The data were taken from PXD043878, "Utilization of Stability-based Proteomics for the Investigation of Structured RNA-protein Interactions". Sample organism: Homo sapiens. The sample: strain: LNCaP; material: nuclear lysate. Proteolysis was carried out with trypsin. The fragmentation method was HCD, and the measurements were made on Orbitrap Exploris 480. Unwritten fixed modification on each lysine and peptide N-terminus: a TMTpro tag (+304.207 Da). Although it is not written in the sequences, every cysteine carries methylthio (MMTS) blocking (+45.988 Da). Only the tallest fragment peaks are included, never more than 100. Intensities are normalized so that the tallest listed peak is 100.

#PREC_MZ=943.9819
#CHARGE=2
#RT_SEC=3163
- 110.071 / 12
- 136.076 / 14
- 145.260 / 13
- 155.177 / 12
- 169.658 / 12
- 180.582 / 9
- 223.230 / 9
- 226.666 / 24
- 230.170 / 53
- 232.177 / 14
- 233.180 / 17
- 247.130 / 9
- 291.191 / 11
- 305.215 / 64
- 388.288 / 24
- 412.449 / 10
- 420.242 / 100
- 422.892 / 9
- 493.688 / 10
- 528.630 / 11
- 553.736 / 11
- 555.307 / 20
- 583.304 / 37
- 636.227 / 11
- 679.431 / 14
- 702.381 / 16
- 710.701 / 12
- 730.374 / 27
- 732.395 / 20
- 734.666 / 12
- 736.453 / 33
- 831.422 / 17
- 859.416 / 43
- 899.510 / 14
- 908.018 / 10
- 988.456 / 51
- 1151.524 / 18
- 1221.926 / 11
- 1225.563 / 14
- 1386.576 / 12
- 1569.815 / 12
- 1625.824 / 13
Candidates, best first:
1) DYFEEYGKID (99%)
Formula: C75[13C]14H129N13[15N]4O27 | Theoretical neutral mass: 1885.9595 Da | Precursor error: -5.4 ppm | Bond coverage: 8 of 9 | From protein: Heterogeneous nuclear ribonucleoproteins A2/B1 (HNRNPA2B1, P22626)
Marked peaks: 136.076 is imm. Y, 247.130 is y2, 305.215 is whole tag, 420.242 is b1, 555.307 is a2, 583.304 is b2, 679.431 is y3, 702.381 is a3, 730.374 is b3, 736.453 is y4, 831.422 is a4, 859.416 is b4, 899.510 is y5, 988.456 is b5, 1151.524 is b6